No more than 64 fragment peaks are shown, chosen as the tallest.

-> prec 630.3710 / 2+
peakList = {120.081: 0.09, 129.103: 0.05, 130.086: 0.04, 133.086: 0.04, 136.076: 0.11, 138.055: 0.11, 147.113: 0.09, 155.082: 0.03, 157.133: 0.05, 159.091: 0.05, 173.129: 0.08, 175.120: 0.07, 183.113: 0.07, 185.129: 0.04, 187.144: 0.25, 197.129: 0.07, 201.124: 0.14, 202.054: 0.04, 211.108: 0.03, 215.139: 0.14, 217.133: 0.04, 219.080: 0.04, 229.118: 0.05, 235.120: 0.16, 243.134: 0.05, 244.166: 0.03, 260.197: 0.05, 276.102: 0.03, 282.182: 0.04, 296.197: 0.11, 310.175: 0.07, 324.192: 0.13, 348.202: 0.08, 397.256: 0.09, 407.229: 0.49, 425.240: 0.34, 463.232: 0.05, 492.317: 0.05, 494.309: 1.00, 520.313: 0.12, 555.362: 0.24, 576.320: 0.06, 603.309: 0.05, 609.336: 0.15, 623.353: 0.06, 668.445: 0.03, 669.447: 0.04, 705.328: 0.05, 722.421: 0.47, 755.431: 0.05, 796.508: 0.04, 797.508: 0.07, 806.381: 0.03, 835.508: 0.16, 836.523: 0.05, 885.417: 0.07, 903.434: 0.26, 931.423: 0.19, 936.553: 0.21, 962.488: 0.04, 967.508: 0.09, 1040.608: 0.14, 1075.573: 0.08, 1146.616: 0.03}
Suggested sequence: [Gln->pyro-Glu]-QLVTIIDPHIK
ID confidence: 99%
PTMs: cyclisation to pyroglutamate on the N-terminus | Calculated monoisotopic mass: 1258.7285 Da | Precursor error: -0.9 ppm | Intensity explained: 63% | Cleavages seen: 8 of 10 | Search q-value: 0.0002 | Protein: alpha-glucosidase (SMACR_04391, A0A8S8ZR79) | Protein's organism: Sordaria macrospora | Precursor neutral mass: 1258.727 Da
Explained peaks:
- 494.31: y4
- 407.23: b4-H2O
- 722.42: y6
- 425.24: b4
- 187.14: internal TI-CO
- 936.55: y8
- 235.12: internal PH
- 835.51: y7
- 609.34: y5
- 215.14: internal TI
- 201.12: internal VT
- 324.19: b3
- 520.31: b5-H2O
- 296.20: a3
- 397.26: y3
- 147.11: y1
- 173.13: internal VT-CO
- 348.20: internal PHI
- 183.11: internal VT-H2O
- 197.13: a2
- 129.10: y1-H2O
- 260.20: y2
- 229.12: internal ID
- 463.23: internal IDPH
- 130.09: y1-NH3

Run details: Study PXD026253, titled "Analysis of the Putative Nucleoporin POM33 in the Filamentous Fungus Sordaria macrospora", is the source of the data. Source organism: Sordaria macrospora. Experimental condition: material: mycelium; medium: biomalt maize medium (BMM), liquid; time: 3 days growth; extract: anti-TagRFP-T pulldown, in-gel tryptic digest. Protein cleavage by trypsin. Instrument used: Q Exactive HF. Fragments with a clear isotope pattern were recalculated as singly charged ions.